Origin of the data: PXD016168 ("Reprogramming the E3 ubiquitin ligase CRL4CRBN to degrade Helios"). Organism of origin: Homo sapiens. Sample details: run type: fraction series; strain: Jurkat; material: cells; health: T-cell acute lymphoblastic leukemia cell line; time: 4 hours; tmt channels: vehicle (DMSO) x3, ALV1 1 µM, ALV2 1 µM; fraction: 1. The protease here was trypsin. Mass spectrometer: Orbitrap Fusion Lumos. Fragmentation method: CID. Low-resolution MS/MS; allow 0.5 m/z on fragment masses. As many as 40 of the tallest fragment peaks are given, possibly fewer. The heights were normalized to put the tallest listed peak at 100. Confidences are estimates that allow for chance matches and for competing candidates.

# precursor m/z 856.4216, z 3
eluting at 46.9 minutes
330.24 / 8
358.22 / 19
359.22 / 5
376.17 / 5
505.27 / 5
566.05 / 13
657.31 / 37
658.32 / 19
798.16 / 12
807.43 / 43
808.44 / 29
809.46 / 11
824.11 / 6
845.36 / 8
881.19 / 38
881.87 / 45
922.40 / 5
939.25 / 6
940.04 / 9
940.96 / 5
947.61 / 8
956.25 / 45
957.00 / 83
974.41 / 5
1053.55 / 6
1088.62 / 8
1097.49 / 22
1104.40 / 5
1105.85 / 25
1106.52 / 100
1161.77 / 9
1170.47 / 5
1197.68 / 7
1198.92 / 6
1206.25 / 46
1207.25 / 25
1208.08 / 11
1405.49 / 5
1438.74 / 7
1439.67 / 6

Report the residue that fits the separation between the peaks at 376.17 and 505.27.
Subtraction gives 129.10, which matches the residue mass of glutamate (E) (129.04).

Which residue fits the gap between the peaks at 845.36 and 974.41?
Gap of 129.05 observed, consistent with residue mass 129.04 for glutamate (E).

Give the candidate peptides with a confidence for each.
[TMT6plex]-QPSDGMERPSSLMDSSQEK[TMT6plex], 99%

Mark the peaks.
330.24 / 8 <a1+>
358.22 / 19 <b1+>
359.22 / 5 <n/a>
376.17 / 5 <y1+>
505.27 / 5 <y2+>
566.05 / 13 <b8++>
657.31 / 37 <b4+>
658.32 / 19 <b4+ M+1>
798.16 / 12 <n/a>
807.43 / 43 <y5+>
808.44 / 29 <y5+ M+1>
809.46 / 11 <n/a>
824.11 / 6 <n/a>
845.36 / 8 <b6+>
881.19 / 38 <b14++>
881.87 / 45 <n/a>
922.40 / 5 <y6+>
939.25 / 6 <n/a>
940.04 / 9 <n/a>
940.96 / 5 <n/a>
947.61 / 8 <n/a>
956.25 / 45 <y15++>
957.00 / 83 <n/a>
974.41 / 5 <b7+>
1053.55 / 6 <y7+>
1088.62 / 8 <n/a>
1097.49 / 22 <n/a>
1104.40 / 5 <n/a>
1105.85 / 25 <y18++>
1106.52 / 100 <n/a>
1161.77 / 9 <n/a>
1170.47 / 5 <n/a>
1197.68 / 7 <n/a>
1198.92 / 6 <n/a>
1206.25 / 46 <n/a>
1207.25 / 25 <n/a>
1208.08 / 11 <n/a>
1405.49 / 5 <n/a>
1438.74 / 7 <n/a>
1439.67 / 6 <n/a>

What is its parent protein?
Regulation of nuclear pre-mRNA domain-containing protein 2 (RPRD2, Q5VT52), residues 802 to 820.